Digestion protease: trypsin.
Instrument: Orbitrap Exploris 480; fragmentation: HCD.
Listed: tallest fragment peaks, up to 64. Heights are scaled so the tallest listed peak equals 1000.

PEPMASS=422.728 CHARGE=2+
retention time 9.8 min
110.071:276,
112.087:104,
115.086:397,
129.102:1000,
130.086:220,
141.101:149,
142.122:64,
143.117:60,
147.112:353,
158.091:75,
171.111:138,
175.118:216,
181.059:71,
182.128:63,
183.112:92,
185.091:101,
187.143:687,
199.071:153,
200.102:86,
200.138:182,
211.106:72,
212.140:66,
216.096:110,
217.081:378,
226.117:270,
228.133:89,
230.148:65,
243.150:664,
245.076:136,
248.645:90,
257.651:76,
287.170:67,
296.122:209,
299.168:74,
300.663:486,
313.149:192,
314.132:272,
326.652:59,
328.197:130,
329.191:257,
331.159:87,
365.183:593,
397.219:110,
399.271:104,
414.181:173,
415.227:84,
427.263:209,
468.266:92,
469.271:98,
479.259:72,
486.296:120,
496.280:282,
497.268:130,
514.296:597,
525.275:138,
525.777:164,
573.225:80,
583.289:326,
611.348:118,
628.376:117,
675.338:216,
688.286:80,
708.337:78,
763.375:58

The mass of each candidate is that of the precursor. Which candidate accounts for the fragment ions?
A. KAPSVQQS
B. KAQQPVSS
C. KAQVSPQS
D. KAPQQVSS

C, KAQVSPQS. Totals of matched b and y ions: 2 for A, 2 for B, 7 for C and 1 for D.

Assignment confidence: confident
Fragment assignments:
ion	m/z
b2-H2O	182.13
b2-NH3	183.11
b2	200.14
y2-H2O	216.10
y2-NH3	217.08
b5-H2O^2	248.65
b5^2	257.65
int(AQV)	299.17
y3-H2O	313.15
y3-NH3	314.13
b3	328.20
y3	331.16
a4	399.27
b4	427.26
a5	486.30
b5-H2O	496.28
b5-NH3	497.27
b5	514.30
b6	611.35